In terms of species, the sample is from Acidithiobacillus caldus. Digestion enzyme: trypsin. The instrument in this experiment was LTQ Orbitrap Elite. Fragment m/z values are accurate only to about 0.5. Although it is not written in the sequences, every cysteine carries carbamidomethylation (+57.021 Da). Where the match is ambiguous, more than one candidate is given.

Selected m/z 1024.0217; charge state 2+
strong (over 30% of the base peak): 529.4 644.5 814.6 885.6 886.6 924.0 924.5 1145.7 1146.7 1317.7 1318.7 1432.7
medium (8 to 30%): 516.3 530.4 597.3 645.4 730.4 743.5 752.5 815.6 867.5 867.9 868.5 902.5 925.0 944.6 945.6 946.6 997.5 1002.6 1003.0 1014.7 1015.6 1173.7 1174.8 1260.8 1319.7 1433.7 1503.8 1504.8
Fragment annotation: 529.4 is y4; 644.5 is y5; 743.5 is y6; 814.6 is y7; 885.6 is y8; 1014.7 is y9; 1145.7 is y10; 1260.8 is y11; 1317.7 is y12; 1432.7 is y13; 1503.8 is y14; 752.5 is y14++; 924.0 is y17++; 730.4 is b7; 902.5 is b9; 997.5 is y9-NH3; 597.3 is b6-H2O; 516.3 is a5; 867.5 is y16++ or y8-H2O; 645.4 is y5 iso1; 815.6 is y7 iso1; 886.6 is y8 iso1; 1146.7 is y10 iso1; 1318.7 is y12 iso1; 1433.7 is y13 iso1; 1504.8 is y14 iso1
Best hit: TVLTEADGDMEAAVDLLRK
Confidence: 0.99
Mods: none
Molecular formula: C86H147N23O32S
Calculated mass: 2046.0303 Da
Mass error: -0.7 ppm
Explained intensity: 77%
Bonds covered: 12 of 18
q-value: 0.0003
Protein: Elongation factor Ts (tsf, A0A1E7YJL2)
Taxon: Acidithiobacillus caldus
Measured neutral mass: 2046.029 Da